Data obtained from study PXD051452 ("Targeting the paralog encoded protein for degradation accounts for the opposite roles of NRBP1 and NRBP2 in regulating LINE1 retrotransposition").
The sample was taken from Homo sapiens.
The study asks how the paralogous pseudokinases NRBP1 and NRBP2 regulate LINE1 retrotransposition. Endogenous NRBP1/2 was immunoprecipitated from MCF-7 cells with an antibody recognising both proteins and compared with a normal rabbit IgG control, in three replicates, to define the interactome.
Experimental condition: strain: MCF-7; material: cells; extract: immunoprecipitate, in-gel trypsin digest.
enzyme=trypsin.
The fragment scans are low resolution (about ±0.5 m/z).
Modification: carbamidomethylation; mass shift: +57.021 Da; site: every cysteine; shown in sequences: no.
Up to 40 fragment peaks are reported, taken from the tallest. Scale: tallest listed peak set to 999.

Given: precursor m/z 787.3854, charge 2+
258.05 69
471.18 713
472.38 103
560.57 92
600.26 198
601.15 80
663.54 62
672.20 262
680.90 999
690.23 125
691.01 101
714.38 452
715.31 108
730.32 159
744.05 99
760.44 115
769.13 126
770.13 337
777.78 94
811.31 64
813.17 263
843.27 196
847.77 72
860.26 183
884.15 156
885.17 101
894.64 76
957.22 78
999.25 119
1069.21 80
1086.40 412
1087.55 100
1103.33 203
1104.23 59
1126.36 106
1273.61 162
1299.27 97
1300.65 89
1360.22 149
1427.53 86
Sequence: NVSM[Oxidation]QNAVNEPVQK
How sure: very high, 99%
Calculated mass: 1572.7566 Da
Cleavages seen: 11 of 13
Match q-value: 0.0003
Protein: Intermembrane lipid transfer protein VPS13D (VPS13D, Q5THJ4)
Protein positions: 178-191
Organism: Homo sapiens
Order taken from the database: Q5-N6, P11-V12
Peak assignments: 680.90 -> y12(2+) | 471.18 -> y4 | 714.38 -> y6 | 1086.40 -> b10-NH3 | 813.17 -> y7 | 672.20 -> b6-H2O | 1103.33 -> b10 | 600.26 -> y5 | 843.27 -> b8-NH3 | 860.26 -> b8 | 1273.61 -> y11 | 730.32 -> y13(2+) | 884.15 -> y8 | 690.23 -> b6 | 715.31 -> y6 13C | 1126.36 -> y10 | 885.17 -> y8 13C | 1087.55 -> b10-NH3 13C | 744.05 -> b7-NH3 | 1299.27 -> b12 | 1427.53 -> b13 | 601.15 -> y5 13C | 957.22 -> b9-NH3 | 258.05 -> y2-NH3 | 1104.23 -> b10 13C